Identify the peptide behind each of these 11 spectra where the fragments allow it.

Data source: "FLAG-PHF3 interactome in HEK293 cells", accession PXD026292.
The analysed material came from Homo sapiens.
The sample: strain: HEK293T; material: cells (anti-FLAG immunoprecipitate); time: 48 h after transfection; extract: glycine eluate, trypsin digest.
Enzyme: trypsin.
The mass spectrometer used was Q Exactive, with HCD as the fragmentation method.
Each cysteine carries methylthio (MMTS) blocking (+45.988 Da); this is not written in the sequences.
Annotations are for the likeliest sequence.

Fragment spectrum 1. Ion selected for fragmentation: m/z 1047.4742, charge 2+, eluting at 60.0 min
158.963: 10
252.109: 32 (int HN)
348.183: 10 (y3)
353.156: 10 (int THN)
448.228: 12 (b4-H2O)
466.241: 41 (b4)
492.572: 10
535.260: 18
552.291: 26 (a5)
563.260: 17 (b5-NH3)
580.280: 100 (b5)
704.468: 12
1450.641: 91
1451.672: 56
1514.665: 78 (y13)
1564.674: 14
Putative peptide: NLTHNPPSDFSFQNM[Oxidation]NSK
Chance of being right: 60%
Close rivals: none of these (40%)

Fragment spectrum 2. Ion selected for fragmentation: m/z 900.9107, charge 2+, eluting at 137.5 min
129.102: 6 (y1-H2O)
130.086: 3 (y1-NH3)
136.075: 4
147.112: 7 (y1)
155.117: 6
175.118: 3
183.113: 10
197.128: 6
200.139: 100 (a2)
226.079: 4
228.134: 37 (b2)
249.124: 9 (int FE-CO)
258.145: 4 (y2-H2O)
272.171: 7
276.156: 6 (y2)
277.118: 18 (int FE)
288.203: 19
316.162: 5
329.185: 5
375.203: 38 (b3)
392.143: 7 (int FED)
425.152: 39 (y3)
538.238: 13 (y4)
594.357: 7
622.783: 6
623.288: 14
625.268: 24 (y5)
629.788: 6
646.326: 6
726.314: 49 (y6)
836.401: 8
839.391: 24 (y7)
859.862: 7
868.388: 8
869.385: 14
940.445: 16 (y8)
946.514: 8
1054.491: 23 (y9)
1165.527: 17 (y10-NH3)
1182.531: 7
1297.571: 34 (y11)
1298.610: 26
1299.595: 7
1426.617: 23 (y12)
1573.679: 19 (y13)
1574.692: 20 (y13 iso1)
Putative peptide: NLFEDQNTLTSICEK
Chance of being right: 99%
Theoretical neutral mass: 1799.8070 Da | Explained intensity: 74% | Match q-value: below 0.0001 | Taxon: Homo sapiens

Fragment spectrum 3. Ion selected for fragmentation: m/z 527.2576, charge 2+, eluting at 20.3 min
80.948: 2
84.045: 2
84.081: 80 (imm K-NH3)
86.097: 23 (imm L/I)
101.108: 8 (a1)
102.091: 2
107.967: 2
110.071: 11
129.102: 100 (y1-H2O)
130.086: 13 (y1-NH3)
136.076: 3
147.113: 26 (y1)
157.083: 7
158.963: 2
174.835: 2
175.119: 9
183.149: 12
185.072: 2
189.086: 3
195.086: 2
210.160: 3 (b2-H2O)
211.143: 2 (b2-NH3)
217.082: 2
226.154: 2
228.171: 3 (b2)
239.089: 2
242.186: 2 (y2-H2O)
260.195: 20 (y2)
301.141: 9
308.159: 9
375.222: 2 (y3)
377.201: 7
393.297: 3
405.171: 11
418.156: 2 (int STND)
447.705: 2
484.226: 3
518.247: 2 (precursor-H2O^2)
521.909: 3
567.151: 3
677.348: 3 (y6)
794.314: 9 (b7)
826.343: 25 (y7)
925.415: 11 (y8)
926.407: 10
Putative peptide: KVCSTNDLK
Chance of being right: 99%
Theoretical neutral mass: 1052.4995 Da | Explained intensity: 73% | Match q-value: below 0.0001 | Taxon: Homo sapiens

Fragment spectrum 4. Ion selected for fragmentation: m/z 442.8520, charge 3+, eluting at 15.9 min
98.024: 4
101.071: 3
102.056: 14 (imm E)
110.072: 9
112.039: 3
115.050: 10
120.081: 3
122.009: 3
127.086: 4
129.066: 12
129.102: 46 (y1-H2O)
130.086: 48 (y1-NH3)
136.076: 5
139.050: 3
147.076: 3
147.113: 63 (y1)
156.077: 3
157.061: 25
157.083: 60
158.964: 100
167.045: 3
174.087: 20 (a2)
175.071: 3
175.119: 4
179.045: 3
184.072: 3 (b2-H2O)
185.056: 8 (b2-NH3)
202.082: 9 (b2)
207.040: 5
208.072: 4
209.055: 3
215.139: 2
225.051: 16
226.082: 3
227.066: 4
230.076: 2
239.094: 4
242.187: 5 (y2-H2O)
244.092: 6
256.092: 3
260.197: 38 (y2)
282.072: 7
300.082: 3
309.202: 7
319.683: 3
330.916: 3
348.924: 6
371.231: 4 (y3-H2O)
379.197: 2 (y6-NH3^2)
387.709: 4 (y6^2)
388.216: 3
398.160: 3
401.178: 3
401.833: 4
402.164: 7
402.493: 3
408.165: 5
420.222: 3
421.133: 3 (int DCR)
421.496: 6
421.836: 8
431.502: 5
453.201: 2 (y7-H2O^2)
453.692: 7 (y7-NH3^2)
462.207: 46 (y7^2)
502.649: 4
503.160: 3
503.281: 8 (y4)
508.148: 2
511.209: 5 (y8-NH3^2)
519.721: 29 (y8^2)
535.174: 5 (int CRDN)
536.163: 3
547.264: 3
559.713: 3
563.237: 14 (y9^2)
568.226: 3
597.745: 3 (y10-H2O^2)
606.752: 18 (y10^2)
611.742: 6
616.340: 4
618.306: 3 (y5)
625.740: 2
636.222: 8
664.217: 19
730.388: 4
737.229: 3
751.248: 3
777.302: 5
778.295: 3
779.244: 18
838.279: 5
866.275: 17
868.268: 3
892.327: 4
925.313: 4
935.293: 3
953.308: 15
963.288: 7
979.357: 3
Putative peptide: NSSDCRDNEIK
Chance of being right: 99%
Theoretical neutral mass: 1325.5340 Da | Explained intensity: 43% | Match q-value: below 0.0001 | Taxon: Homo sapiens

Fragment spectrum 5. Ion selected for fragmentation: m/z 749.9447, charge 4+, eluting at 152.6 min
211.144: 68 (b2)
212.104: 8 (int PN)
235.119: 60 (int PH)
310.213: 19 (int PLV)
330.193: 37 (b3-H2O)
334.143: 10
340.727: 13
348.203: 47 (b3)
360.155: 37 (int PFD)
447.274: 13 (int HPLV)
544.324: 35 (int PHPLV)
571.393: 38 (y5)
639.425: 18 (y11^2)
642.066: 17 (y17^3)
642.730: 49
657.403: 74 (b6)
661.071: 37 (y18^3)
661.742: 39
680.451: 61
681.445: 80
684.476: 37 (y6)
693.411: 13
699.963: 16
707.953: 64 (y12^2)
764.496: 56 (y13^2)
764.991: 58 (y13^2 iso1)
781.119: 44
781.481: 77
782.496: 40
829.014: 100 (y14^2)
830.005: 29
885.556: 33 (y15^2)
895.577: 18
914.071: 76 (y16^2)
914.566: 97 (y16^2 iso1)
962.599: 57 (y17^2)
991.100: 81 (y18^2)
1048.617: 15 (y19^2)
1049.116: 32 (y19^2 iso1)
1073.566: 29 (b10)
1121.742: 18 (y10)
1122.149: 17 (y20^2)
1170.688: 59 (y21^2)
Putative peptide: IPHPLVPFDGPGLELHRPNLLLGLIIR
Chance of being right: 99%
Theoretical neutral mass: 2995.7488 Da | Explained intensity: 73% | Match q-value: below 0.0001 | Taxon: Homo sapiens

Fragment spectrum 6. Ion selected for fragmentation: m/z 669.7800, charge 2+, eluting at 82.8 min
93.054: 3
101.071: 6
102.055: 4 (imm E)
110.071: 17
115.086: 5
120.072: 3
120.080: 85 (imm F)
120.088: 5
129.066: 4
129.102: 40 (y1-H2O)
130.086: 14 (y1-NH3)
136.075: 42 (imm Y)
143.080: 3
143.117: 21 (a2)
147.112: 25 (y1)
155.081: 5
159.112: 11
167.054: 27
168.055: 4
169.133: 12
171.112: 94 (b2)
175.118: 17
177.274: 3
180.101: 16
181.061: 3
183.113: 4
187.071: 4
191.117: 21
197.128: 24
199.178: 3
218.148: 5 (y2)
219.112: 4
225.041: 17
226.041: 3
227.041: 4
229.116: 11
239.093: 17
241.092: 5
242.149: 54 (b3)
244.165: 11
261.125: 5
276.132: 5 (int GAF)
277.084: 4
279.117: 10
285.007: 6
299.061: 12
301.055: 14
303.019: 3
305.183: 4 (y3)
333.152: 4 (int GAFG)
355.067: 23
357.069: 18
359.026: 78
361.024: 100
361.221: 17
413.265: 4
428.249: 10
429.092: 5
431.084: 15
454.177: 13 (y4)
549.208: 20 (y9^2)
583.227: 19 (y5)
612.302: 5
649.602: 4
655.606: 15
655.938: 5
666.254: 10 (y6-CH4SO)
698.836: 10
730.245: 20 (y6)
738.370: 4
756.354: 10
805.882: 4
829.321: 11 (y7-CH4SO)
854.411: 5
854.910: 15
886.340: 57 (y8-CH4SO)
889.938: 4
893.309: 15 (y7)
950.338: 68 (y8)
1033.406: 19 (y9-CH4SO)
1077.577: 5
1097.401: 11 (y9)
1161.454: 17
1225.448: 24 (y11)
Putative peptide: IGAFGYM[Oxidation]ECSAK
Chance of being right: 99%
Theoretical neutral mass: 1337.5454 Da | Explained intensity: 49% | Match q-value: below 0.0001 | Taxon: Homo sapiens

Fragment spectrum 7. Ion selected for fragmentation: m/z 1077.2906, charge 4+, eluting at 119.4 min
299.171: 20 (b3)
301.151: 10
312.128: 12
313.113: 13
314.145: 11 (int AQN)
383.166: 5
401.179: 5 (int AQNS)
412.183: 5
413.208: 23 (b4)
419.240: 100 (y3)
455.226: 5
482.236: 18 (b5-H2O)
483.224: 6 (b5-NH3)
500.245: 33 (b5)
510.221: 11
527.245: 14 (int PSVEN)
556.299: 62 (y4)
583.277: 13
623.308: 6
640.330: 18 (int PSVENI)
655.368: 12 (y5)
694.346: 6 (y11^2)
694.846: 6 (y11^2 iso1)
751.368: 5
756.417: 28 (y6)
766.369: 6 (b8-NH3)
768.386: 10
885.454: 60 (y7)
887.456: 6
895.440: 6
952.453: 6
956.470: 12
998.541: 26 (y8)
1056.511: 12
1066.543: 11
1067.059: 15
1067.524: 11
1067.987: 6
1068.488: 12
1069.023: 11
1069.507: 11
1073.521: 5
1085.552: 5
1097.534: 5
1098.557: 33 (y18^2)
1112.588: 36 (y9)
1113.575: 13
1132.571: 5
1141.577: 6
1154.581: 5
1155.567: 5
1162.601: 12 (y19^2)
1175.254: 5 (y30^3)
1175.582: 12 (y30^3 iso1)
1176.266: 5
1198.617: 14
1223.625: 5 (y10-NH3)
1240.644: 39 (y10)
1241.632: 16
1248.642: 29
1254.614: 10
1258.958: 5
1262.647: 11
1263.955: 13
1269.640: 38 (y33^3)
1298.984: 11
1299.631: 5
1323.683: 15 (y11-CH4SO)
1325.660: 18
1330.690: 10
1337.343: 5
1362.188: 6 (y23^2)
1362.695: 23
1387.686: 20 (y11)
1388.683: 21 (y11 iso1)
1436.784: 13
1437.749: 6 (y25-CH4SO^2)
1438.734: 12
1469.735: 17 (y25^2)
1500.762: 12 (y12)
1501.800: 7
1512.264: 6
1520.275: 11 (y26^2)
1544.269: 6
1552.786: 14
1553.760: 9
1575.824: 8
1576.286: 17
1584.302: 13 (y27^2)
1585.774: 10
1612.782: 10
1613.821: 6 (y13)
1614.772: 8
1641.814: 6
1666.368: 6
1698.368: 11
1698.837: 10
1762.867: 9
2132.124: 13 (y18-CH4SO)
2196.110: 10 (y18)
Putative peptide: VAQNSPSVENIQTSQAEQAKPLQEDILM[Oxidation]QNIETVHPFR
Chance of being right: 99%
Theoretical neutral mass: 4305.1336 Da | Explained intensity: 57% | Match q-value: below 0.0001 | Taxon: Homo sapiens

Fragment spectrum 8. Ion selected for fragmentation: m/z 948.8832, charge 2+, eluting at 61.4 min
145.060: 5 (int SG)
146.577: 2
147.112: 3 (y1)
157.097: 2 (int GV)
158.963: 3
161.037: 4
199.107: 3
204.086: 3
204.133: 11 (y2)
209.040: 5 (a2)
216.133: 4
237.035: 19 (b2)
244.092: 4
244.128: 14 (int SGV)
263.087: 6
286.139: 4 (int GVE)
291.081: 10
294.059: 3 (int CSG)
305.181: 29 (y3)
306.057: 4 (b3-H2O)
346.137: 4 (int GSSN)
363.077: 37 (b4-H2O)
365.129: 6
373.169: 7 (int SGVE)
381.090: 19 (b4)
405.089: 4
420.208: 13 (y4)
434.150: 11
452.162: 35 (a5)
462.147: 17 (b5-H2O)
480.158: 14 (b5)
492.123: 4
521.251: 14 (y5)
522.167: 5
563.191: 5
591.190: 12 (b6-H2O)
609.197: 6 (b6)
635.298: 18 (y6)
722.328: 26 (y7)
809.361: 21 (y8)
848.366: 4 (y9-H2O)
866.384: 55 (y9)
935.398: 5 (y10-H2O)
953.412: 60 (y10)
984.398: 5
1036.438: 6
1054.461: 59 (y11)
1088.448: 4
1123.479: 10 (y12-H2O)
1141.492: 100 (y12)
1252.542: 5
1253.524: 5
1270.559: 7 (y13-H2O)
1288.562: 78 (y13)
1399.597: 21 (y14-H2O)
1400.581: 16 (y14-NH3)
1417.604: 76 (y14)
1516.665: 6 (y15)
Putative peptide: SCSGVEFSTSGSSNTDTGK
Chance of being right: 99%
Theoretical neutral mass: 1895.7513 Da | Explained intensity: 89% | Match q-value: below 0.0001 | Taxon: Homo sapiens

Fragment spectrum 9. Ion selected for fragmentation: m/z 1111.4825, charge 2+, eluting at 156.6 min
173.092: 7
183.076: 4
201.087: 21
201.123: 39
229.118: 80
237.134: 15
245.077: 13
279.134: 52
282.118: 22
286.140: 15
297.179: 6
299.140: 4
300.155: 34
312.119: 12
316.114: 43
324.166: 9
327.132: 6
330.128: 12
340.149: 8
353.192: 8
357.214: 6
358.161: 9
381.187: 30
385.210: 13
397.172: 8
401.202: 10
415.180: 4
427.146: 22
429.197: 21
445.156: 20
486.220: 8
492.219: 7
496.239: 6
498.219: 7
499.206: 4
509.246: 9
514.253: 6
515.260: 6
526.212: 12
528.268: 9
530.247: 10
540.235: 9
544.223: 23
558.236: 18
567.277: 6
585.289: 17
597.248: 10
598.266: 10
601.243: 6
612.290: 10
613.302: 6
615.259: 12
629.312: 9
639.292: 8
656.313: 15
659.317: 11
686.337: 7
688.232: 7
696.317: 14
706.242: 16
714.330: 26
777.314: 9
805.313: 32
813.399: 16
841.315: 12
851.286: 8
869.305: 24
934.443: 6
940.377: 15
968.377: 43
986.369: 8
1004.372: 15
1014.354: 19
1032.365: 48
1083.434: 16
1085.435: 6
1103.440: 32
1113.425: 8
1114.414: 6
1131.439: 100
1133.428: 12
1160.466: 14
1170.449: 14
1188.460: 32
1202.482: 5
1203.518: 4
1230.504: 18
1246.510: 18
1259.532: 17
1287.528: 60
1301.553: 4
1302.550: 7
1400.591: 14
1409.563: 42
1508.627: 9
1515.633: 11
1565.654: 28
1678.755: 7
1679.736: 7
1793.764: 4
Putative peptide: unidentified

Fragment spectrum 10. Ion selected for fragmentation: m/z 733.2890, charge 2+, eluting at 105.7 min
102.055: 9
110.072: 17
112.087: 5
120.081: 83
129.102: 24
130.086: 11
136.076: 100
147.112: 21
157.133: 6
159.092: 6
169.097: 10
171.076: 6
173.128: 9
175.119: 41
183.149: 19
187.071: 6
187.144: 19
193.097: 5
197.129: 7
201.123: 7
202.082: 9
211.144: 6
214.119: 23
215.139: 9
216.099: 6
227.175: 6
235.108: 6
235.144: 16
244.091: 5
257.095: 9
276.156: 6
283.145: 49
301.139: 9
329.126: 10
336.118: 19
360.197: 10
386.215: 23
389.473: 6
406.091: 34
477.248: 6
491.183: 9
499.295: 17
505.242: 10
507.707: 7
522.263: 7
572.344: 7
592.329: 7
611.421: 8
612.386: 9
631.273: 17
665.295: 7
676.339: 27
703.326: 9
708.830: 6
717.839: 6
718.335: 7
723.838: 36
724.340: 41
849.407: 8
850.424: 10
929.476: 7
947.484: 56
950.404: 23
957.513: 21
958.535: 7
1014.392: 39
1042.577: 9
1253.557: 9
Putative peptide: no confident match

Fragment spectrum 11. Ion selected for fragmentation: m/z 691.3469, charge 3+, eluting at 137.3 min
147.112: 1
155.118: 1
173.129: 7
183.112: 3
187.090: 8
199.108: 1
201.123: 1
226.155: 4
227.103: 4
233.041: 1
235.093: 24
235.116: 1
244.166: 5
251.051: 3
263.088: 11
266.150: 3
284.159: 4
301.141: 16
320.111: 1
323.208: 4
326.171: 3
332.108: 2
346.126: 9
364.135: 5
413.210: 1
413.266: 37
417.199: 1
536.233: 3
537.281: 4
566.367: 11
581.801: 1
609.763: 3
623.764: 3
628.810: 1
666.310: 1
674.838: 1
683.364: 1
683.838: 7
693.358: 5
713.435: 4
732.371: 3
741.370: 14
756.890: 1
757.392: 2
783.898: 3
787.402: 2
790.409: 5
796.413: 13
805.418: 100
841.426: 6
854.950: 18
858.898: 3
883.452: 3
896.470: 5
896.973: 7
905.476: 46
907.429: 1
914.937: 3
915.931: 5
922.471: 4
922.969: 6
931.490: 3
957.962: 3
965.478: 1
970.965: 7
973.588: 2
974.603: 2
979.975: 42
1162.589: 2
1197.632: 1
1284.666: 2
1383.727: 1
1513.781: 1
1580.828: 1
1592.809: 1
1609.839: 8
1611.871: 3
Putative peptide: no confident match